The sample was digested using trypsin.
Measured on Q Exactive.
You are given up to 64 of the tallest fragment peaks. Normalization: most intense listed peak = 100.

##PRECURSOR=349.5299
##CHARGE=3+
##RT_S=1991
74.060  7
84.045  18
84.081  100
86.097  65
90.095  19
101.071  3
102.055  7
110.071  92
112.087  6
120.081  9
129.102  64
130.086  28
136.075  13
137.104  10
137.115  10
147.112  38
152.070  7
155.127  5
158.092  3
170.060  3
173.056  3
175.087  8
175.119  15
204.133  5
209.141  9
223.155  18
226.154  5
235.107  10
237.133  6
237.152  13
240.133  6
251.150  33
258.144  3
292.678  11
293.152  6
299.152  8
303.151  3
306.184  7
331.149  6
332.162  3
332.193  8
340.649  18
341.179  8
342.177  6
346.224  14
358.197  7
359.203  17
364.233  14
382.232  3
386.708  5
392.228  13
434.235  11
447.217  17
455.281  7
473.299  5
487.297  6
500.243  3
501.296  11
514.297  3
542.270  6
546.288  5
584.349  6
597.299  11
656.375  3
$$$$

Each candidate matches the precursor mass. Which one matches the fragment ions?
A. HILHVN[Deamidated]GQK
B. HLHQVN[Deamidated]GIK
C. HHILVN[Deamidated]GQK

It is A, HILHVN[Deamidated]GQK.

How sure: confident
Ion assignments: 147.112 y1+, 74.060 y1++, 332.193 y3+, 447.217 y4+, 546.288 y5+, 342.177 y6++, 251.150 b2+, 364.233 b3+, 501.296 b4+, 358.197 b6++, 386.708 b7++, 129.102 y1-H2O+, 130.086 y1-NH3+, 258.144 y2-NH3+, 346.224 b3-H2O+, 223.155 a2+, 473.299 a4+, 173.056 internal-N[Deamidated]G, 209.141 internal-HV-CO, 237.133 internal-HV, 84.045 imm Q-NH3, 84.081 imm K-NH3, 86.097 imm L/I, 101.071 imm Q, 110.071 imm H